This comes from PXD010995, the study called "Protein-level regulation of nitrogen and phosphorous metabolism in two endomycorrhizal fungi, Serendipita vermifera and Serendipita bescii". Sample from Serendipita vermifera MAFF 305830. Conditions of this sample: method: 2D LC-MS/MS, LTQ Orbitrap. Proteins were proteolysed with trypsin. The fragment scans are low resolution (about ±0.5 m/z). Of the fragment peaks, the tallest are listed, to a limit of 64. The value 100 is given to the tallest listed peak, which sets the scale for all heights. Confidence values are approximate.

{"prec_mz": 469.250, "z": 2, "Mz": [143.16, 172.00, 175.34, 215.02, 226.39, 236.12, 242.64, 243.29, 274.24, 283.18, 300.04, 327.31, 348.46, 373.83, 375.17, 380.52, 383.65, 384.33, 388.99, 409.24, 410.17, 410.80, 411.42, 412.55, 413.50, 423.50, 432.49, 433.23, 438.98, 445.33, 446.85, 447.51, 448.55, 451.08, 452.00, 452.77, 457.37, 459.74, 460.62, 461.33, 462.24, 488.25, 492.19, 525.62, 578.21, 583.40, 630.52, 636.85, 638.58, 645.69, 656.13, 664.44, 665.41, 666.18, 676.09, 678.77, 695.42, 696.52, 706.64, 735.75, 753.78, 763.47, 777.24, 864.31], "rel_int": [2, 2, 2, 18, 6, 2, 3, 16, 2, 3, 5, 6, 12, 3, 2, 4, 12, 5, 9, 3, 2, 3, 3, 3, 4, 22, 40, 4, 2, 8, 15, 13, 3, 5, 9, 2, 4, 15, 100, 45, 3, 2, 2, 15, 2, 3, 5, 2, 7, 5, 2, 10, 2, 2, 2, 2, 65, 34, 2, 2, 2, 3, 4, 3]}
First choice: [Carbamidomethyl]-NAGLNHVR 0.80
Measured neutral mass: 936.485 Da
Explained peaks: y1 at 175.34, y2 at 274.24, y3 at 411.42, y4 at 525.62, y5 at 638.58, y6 at 695.42, y6 2+ at 348.46, y7 2+ at 383.65, b2 at 243.29, b4 at 413.50, b6 at 664.44, b7 at 763.47, b3-NH3 at 283.18, a2 at 215.02, precursor-H2O 2+ at 460.62, b6 isotope at 665.41, y6 isotope at 696.52